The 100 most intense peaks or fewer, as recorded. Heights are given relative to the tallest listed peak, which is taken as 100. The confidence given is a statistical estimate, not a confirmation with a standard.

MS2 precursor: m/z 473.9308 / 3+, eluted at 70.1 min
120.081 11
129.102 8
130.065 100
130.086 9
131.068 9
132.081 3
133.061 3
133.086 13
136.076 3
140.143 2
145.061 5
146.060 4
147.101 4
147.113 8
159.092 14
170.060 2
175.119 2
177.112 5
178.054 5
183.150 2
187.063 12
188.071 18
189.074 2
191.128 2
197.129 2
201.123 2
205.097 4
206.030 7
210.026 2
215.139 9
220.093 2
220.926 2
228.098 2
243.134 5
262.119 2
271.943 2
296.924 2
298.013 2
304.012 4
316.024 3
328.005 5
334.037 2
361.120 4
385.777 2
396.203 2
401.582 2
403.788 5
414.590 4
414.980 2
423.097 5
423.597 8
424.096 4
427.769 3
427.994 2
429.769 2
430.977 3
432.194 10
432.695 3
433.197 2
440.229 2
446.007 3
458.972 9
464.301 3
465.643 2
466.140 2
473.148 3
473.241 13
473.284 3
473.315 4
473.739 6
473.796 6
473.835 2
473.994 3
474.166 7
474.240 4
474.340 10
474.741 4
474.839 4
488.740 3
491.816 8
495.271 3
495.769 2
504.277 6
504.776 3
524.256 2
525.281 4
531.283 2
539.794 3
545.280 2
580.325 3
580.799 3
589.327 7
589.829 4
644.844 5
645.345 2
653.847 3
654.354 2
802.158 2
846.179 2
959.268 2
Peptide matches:
1. LEVAPISDIIAIK with a calcium ion in place of two protons (+37.947 Da) (unlocalised) (0.90)
Neutral mass: 1418.771 Da
Fragment ions:
147.11 → y1
504.28 → y9++
539.79 → y10++
589.33 → y11++
653.85 → y12++
243.13 → b2
129.10 → y1-H2O
130.09 → y1-NH3
495.27 → y9-H2O++
531.28 → y10-NH3++
580.33 → y11-H2O++
644.84 → y12-H2O++
215.14 → a2
495.77 → y9-H2O++ isotope
504.78 → y9++ isotope
589.83 → y11++ isotope
645.35 → y12-H2O++ isotope
654.35 → y12++ isotope

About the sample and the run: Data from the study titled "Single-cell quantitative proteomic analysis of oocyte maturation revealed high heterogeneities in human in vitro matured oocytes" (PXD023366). Species: Homo sapiens. Conditions of this sample: material: oocyte (single cell); time: metaphase II; treatment: in vitro maturation. Peptides were generated by digestion with trypsin. The peptide ions were fragmented by HCD; the mass spectrometer was Q Exactive HF.